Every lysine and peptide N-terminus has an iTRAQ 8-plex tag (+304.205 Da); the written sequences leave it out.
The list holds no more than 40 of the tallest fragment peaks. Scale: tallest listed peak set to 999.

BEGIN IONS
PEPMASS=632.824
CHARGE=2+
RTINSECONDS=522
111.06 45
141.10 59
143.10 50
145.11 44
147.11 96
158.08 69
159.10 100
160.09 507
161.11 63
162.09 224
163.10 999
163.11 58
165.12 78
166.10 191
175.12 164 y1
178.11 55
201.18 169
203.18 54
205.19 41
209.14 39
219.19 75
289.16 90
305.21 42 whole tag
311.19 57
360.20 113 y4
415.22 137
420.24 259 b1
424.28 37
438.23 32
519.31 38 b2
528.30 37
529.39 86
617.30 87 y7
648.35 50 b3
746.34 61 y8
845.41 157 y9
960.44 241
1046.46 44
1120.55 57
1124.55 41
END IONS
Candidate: DVEAGEGGAR
Probability correct: 0.99
Mods: only the fixed ones | Explained intensity: 20% | Cleavages seen: 5 of 9 | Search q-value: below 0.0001 | Neutral mass: 1263.633 Da

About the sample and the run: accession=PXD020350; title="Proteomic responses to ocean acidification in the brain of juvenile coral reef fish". The sample was obtained from Acanthochromis polyacanthus. Sample conditions: material: whole brain; time: juvenile, 5 weeks old; extract: protein, tryptic peptides, SCX fractionated; mixed channels: control and elevated CO2 (short-term, long-term, inter-generational) for sensitive and tolerant parental phenotypes. Protein cleavage by trypsin. These spectra were measured on Q Exactive HF.